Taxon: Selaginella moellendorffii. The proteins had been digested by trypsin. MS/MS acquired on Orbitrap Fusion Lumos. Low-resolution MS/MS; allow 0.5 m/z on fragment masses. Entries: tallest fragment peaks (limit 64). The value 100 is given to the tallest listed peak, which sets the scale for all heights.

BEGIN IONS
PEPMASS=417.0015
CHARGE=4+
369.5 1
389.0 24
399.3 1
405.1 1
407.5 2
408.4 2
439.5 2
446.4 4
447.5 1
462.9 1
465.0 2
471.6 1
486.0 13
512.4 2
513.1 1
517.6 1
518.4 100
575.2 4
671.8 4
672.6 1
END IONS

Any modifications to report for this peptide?
None.

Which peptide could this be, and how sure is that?
1) IPLYLHIANLAGNKK | very high, 99%

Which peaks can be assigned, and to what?
b9++ = 518.4, y3 = 389.0, y13+++ = 486.0, y12++ = 671.8, b10++ = 575.2, y4 = 446.4, y8++ = 408.4, y4 13C = 447.5

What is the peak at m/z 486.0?
m/z 486.0, ion y13+++, the last 13 residues (LYLHIANLAGNKK), charge 3+.

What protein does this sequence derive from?
phosphopyruvate hydratase (SELMODRAFT_167539, D8R303), residues 134 to 148.

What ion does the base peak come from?
Assignment for m/z 518.4: b9++, i.e. the first 9 residues (IPLYLHIAN), charge 2+.

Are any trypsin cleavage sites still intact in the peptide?
1 missed: after K14.